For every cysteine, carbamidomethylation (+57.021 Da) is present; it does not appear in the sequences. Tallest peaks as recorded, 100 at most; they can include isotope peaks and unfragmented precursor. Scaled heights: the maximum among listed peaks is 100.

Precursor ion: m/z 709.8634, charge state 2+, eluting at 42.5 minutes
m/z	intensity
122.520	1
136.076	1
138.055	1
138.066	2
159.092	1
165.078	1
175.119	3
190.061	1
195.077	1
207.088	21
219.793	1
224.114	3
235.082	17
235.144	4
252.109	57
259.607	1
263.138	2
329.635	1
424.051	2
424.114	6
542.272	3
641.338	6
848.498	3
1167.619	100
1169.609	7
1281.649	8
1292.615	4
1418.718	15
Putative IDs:
* HGGRTM[Oxidation]VQLFEK, possible, 40%
Annotation:
224.114,a_3
252.109,b_3
641.338,y_11++
1167.619,y_9
1281.649,y_11
1418.718,parent

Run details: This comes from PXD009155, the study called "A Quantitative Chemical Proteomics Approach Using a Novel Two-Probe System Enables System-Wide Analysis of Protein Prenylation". The study covers Homo sapiens and Mus musculus. Digestion: trypsin. MS/MS acquired on Q Exactive.